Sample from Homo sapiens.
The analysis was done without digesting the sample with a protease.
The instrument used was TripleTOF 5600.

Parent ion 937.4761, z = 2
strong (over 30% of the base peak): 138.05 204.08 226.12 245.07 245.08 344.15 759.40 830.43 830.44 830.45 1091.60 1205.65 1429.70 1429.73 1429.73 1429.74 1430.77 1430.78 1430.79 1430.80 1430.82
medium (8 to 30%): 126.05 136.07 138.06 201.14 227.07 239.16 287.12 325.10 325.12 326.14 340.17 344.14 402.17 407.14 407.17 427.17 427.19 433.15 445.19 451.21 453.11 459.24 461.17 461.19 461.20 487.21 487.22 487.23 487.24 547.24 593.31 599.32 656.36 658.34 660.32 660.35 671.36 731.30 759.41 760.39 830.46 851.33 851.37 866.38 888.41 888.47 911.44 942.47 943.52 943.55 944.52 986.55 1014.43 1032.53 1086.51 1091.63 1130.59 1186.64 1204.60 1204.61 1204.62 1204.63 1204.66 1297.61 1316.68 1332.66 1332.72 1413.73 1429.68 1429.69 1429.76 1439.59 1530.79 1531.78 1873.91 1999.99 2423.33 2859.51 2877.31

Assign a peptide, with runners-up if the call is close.
EDVTPQNFLAVLRGDAE
Assignment confidence: confident
Runners-up: none

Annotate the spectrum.
y5	547.24
y7 +VL	759.40
y8 +A	830.44
y9 +L	943.52
y11 +NF	1204.63
y13 +PQ	1429.74
y14 +T	1530.79
b2 +ED	245.08
b3 +V	344.15
b4 +T	445.19
y12-NH3^2	658.34
b2-H2O	227.07
b3-H2O	326.14
b4-H2O	427.19
precursor	1873.91
y13 13C	1430.77
y14 13C	1531.78

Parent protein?
Legumain (LGMN, Q99538), residues 106 to 122.